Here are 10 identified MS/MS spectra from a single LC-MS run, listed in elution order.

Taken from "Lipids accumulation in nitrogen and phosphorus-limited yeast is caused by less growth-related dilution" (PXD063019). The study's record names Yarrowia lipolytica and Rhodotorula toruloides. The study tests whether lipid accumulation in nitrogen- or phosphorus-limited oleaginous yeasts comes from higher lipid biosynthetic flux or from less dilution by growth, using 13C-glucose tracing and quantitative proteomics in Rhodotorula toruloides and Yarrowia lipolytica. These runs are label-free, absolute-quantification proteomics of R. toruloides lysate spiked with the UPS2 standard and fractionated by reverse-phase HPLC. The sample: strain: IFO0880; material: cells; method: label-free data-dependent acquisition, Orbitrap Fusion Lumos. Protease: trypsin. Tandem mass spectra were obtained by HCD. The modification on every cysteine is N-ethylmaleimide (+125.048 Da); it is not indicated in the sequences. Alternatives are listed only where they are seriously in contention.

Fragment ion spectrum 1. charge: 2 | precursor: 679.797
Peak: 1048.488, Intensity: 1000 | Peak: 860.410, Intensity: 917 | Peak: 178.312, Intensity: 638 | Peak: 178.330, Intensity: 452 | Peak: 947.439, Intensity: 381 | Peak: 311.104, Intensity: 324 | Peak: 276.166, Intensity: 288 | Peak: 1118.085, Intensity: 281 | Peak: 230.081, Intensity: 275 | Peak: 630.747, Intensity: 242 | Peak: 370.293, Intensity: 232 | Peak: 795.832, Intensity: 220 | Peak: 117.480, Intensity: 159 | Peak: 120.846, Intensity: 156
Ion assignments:
276.166 y2
311.104 b2
860.410 y8
947.439 y9
1048.488 y10
Matches:
- YM[+15.9949]TSPTPSSDTR	good, 90%
Bonds covered: 4 of 11 | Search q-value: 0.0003 | Order not shown by the fragments: Y1-M2, P5-D10, T11-R12

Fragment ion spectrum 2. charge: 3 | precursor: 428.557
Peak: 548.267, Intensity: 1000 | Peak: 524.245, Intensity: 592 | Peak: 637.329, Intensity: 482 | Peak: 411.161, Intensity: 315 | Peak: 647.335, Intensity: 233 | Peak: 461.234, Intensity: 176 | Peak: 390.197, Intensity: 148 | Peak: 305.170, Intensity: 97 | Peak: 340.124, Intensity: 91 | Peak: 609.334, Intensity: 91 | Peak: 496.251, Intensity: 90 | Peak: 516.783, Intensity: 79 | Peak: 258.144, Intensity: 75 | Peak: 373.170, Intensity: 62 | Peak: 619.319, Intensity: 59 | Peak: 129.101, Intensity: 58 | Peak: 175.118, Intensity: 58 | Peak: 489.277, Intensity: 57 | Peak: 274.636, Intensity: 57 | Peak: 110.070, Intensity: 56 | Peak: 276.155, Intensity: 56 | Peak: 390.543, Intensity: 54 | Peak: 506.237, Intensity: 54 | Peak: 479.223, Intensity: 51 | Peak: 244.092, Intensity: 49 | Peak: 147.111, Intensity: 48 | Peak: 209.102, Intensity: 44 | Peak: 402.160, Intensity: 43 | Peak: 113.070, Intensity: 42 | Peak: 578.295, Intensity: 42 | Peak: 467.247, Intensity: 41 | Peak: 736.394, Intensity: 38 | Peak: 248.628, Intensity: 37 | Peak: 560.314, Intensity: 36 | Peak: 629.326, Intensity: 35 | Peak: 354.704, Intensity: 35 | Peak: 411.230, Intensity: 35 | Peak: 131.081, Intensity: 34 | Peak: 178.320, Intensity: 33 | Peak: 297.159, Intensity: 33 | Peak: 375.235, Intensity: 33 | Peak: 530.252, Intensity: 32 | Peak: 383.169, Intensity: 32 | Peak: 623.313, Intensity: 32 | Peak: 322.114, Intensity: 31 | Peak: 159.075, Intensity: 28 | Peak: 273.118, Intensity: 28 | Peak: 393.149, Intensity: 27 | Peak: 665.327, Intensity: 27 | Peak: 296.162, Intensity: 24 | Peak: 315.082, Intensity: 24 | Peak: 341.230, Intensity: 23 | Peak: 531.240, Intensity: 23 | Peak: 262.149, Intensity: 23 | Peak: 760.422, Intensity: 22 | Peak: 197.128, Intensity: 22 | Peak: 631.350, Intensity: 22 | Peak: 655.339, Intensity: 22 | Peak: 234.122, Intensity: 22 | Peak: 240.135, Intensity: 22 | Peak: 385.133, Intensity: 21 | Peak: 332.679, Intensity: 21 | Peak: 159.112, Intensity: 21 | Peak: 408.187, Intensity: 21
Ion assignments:
110.070 Imm-H
129.101 y1-H2O
131.081 SA-CO internal
147.111 y1
159.075 SA internal
209.102 HA internal
244.092 NE internal
258.144 y2-H2O
273.118 SAN internal
274.636 y5(2+)
276.155 y2
322.114 b3-H2O
340.124 b3
373.170 y3-NH3
383.169 a4
390.197 y3
393.149 b4-H2O
402.160 SANE internal
411.161 b4
461.234 y4
496.251 a5
506.237 b5-H2O
524.245 b5
530.252 y5-H2O
531.240 y5-NH3
548.267 y5
609.334 a6
619.319 b6-H2O
629.326 y6-H2O
637.329 b6
647.335 y6
736.394 b7
760.422 y7
Matches:
- SDHALLVSANEK	firm, 99%
Bonds covered: 9 of 11 | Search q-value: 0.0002 | Order not shown by the fragments: S1-H3

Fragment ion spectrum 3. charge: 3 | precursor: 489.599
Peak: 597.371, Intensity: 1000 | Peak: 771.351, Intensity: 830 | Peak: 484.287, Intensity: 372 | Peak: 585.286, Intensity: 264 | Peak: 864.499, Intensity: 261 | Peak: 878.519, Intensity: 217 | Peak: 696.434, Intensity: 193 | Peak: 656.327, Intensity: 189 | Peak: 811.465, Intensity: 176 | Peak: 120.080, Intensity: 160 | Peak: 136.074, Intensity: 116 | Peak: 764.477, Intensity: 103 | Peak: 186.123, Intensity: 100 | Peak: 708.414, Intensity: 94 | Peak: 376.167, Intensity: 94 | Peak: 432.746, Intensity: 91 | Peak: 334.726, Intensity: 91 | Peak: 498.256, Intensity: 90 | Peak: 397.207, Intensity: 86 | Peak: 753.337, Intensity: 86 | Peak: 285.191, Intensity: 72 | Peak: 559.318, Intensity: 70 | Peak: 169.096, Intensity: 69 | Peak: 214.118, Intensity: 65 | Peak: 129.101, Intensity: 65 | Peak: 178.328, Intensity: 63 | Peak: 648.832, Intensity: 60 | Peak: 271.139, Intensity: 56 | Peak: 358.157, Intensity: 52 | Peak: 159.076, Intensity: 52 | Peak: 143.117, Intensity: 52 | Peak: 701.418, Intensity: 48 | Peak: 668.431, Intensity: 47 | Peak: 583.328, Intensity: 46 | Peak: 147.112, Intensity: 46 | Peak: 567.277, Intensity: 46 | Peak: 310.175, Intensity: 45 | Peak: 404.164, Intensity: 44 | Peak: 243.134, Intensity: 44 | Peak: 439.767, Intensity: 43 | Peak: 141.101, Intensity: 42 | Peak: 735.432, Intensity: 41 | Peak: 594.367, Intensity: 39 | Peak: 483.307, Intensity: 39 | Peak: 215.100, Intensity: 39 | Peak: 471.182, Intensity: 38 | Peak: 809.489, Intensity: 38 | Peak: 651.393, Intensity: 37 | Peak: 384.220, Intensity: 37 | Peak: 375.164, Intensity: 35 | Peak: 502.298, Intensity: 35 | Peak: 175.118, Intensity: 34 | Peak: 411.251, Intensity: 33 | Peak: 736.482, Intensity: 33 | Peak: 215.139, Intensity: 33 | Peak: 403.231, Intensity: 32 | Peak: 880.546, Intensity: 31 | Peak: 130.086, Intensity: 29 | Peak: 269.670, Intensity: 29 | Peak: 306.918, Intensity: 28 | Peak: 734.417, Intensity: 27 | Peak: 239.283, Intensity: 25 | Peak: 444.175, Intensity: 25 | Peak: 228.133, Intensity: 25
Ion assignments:
129.101 y1-H2O
130.086 y1-NH3
136.074 Imm-Y
147.112 y1
159.076 AS internal
215.100 VD internal
310.175 y2
397.207 y3
432.746 b8-H2O(2+)
484.287 b4
498.256 y4
567.277 y5-H2O
585.286 y5
597.371 b5
656.327 y6
696.434 b6
753.337 y7-H2O
771.351 y7
811.465 b7
864.499 b8-H2O
Matches:
- LRVDLVDASTSYK	firm, 99%
Bonds covered: 9 of 12 | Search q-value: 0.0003 | Order not shown by the fragments: L1-D4

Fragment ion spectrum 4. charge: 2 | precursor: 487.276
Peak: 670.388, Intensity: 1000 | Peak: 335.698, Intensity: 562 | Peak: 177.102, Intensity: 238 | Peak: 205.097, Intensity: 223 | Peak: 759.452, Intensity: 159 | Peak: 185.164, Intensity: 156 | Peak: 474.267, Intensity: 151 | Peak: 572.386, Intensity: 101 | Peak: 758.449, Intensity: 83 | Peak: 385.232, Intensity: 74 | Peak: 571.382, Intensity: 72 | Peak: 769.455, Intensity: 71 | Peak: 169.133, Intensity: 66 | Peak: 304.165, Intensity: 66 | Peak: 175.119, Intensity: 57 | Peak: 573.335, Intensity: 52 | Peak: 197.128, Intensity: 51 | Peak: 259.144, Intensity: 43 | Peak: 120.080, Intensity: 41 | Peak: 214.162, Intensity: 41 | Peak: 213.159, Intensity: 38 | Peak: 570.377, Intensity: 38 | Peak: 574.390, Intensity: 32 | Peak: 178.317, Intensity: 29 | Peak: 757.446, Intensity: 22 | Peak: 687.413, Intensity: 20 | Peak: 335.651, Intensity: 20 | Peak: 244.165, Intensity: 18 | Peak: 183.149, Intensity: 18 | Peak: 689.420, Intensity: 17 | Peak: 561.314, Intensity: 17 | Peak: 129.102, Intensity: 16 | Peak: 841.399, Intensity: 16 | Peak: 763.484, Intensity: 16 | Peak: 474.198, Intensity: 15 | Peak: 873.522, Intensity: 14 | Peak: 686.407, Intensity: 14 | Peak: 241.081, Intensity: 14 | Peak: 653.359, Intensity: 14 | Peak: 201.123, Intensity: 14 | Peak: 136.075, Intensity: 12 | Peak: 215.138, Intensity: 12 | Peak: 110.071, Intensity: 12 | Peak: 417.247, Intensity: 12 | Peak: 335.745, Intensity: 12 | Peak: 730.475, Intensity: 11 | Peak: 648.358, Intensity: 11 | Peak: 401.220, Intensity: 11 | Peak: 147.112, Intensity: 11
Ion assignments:
120.080 Imm-F
169.133 VP-CO internal
175.119 y1
177.102 a2
197.128 VP internal
205.097 b2
304.165 b3
335.698 y6(2+)
385.232 y7(2+)
401.220 b4
417.247 y3
474.267 y4
573.335 y5
653.359 y6-NH3
670.388 b7
769.455 y7
Matches:
- GFVPVGLER	firm, 99%
Bonds covered: 7 of 8 | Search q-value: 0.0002 | Order not shown by the fragments: G1-F2

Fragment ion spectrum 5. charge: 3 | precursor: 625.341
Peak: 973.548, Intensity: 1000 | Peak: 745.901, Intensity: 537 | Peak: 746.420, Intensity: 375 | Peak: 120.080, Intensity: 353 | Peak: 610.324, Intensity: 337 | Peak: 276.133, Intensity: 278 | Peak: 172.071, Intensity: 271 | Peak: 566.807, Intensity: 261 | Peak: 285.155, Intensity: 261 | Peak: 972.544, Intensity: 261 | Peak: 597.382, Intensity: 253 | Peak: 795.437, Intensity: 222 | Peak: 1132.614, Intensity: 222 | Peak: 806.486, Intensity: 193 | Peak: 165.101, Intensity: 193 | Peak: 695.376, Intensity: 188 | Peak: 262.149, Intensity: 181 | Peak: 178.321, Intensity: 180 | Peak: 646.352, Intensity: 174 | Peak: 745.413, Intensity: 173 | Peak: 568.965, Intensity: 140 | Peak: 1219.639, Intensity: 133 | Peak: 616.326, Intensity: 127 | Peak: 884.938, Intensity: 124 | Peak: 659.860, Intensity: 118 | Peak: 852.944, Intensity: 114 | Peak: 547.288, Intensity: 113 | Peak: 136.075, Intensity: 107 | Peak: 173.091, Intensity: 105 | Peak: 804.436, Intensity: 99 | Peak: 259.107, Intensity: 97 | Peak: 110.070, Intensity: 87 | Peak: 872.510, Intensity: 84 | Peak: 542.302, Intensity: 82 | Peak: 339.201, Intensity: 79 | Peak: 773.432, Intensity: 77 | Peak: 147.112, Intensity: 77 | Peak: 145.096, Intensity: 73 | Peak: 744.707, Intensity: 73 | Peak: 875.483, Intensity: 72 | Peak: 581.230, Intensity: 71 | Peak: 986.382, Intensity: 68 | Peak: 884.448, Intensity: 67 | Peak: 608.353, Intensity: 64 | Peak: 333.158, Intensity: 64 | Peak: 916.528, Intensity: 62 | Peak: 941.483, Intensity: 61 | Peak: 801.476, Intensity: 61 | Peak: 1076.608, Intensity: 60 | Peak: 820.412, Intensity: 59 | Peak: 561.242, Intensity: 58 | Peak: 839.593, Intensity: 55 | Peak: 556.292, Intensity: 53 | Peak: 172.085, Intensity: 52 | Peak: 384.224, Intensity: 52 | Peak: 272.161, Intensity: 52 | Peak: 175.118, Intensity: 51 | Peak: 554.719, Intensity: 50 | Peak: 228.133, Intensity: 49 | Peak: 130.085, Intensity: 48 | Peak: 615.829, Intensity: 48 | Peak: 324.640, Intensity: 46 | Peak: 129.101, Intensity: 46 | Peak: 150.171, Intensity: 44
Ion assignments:
110.070 Imm-H
129.101 y1-H2O
130.085 y1-NH3
147.112 y1
172.071 b2
272.161 VTA internal
285.155 b3
384.224 b4
566.807 y10(2+)
610.324 y11(2+)
659.860 y12(2+)
695.376 y13(2+)
745.901 y14(2+)
795.437 y15(2+)
806.486 y7
1132.614 y10
1219.639 y11
Matches:
- GNLVTAVSPNDPAHQILK	firm, 99%
Bonds covered: 9 of 17 | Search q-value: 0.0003 | Order not shown by the fragments: G1-N2, P9-D11, P12-L17
Apparently also in the isolation window: FQGGIVVAVDSR [z=2] - y1 175.118, y2 262.149, b2 276.133, b3 333.158, y6 646.352, y7 745.413, y10 972.544

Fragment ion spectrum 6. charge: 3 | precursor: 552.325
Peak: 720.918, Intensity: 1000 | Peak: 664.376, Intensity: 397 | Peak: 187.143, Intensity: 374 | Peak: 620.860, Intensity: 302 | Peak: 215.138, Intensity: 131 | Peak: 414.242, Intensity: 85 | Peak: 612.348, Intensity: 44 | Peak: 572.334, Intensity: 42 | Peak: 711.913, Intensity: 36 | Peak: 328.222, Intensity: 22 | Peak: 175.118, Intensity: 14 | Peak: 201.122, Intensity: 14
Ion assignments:
175.118 y1
187.143 a2
201.122 LS internal
215.138 b2
328.222 b3
572.334 y10(2+)
612.348 y11-NH3(2+)
620.860 y11(2+)
664.376 y12(2+)
711.913 y13-H2O(2+)
720.918 y13(2+)
Matches:
- TILSPPLTSRPFVAR	good, 90%
Bonds covered: 5 of 14 | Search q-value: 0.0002 | Order not shown by the fragments: T1-I2, P6-A14

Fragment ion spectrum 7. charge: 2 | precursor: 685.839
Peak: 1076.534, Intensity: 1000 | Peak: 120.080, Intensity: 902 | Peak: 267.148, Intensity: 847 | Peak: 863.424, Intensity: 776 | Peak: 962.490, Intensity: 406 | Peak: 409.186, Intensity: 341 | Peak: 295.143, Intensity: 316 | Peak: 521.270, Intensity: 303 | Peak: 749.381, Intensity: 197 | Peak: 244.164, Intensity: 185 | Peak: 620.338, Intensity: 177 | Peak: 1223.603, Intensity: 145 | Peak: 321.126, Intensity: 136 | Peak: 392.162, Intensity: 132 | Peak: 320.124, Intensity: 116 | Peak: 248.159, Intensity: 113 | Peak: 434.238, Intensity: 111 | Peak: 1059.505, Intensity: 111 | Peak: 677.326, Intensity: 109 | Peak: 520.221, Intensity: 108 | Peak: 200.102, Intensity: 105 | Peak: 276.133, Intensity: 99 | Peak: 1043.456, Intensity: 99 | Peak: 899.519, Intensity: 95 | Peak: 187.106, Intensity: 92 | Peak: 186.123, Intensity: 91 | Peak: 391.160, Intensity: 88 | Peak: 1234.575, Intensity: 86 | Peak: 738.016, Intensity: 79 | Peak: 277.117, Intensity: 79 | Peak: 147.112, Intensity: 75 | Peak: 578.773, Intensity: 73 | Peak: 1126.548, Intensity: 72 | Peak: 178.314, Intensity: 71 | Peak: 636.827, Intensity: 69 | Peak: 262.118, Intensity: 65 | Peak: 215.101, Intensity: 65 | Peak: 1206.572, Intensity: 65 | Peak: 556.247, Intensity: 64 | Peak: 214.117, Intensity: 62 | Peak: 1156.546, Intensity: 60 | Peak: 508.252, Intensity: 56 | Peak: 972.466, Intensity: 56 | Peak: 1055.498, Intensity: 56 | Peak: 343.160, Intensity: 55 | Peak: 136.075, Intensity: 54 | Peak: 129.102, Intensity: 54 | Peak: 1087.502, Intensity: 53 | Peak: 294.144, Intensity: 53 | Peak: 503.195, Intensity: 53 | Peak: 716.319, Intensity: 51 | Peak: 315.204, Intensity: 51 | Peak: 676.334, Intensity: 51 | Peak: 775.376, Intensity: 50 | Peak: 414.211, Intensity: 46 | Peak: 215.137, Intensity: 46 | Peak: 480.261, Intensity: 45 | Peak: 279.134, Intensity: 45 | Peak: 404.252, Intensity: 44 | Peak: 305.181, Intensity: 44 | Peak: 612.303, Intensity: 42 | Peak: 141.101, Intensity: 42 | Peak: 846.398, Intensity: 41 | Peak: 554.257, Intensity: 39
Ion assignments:
120.080 Imm-F
129.102 y1-H2O
147.112 y1
186.123 NV-CO internal
187.106 VS internal
214.117 NV internal
248.159 y2
262.118 FN internal
267.148 a2
295.143 b2
343.160 VNE internal
392.162 b3-NH3
409.186 b3
434.238 y3
480.261 a4
508.252 b4
521.270 y4
612.303 y10(2+)
620.338 y5
677.326 p-NH3(2+)
749.381 y6
846.398 y7-NH3
863.424 y7
962.490 y8
1059.505 y9-NH3
1076.534 y9
1223.603 y10
Matches:
- FFNVNEVSWTK	firm, 99%
Bonds covered: 10 of 10 | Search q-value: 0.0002 | Order not shown by the fragments: none

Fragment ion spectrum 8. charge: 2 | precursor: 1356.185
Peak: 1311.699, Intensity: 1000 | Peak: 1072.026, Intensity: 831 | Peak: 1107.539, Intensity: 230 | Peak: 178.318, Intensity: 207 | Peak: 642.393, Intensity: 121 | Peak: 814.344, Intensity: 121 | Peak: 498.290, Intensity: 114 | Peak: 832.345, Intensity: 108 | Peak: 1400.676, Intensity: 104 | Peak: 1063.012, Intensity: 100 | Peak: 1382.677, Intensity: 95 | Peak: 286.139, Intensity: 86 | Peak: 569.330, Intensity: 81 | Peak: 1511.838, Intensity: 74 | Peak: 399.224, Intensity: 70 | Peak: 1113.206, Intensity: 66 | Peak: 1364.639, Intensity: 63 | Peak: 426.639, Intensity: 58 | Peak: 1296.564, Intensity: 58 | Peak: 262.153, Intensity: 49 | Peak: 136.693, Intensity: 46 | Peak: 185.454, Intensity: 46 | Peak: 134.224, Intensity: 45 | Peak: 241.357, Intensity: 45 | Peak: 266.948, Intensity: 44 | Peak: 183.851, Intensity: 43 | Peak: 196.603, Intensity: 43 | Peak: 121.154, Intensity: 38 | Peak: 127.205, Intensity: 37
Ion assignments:
262.153 y2
286.139 b3
399.224 b4
498.290 b5
569.330 b6
642.393 y6
1063.012 y22-H2O(2+)
1072.026 y22(2+)
1107.539 y23(2+)
1311.699 y13
1382.677 b15-H2O
1400.676 b15
Matches:
- DLGIVAPGTGGDM[+15.9949]SIPQTGANTPALVSR	good, 90%
Bonds covered: 7 of 27 | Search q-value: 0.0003 | Order not shown by the fragments: D1-G3, P7-I15, P16-T22, P23-V26, S27-R28

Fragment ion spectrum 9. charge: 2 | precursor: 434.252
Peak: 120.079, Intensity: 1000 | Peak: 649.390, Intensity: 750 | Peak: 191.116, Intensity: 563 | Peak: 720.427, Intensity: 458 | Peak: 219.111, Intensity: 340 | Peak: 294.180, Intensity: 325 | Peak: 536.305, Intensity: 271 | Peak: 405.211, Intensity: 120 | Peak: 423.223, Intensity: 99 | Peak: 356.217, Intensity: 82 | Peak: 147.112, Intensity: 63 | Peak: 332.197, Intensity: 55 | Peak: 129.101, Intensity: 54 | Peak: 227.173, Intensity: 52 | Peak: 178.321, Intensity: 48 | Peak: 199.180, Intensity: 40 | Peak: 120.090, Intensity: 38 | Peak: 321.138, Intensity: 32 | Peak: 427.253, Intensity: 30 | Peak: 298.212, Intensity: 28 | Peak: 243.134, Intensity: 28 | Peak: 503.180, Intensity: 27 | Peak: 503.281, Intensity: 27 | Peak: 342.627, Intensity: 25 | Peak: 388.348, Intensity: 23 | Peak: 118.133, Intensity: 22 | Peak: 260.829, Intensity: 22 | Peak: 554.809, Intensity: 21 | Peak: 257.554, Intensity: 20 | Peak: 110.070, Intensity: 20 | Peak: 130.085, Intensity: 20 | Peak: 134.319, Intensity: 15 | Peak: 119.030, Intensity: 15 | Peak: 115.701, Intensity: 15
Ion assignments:
120.079 Imm-F
129.101 y1-H2O
130.085 y1-NH3
147.112 y1
191.116 a2
199.180 LL-CO internal
219.111 b2
227.173 LL internal
243.134 LE internal
294.180 y2
298.212 ALL internal
332.197 b3
356.217 LLE internal
405.211 y3-H2O
423.223 y3
427.253 ALLE internal
503.281 LLEF internal
536.305 y4
649.390 y5
720.427 y6
Matches:
- FALLEFK	firm, 99%
Bonds covered: 6 of 6 | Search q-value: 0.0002 | Order not shown by the fragments: none

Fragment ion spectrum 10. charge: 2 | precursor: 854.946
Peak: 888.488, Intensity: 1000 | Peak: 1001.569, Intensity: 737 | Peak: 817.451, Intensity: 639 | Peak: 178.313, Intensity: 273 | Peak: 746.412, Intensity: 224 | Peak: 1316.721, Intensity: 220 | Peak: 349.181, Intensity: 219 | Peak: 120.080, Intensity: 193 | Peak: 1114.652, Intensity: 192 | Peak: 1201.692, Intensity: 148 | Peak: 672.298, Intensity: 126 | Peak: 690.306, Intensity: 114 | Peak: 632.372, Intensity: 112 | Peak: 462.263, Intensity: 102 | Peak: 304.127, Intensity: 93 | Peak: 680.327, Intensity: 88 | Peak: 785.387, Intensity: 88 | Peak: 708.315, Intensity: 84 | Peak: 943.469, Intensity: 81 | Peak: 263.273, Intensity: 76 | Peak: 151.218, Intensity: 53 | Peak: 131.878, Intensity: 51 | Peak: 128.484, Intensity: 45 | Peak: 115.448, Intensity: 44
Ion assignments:
120.080 Imm-F
304.127 b3-H2O
349.181 y3
462.263 y4
632.372 y6
690.306 b7-H2O
708.315 b7
746.412 y7
817.451 y8
888.488 y9
1001.569 y10
1114.652 y11
1201.692 y12
1316.721 y13
Matches:
- SSFADSLLAANGIISSR	firm, 99%
Bonds covered: 10 of 16 | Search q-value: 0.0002 | Order not shown by the fragments: S1-A4, G12-I13, S15-R17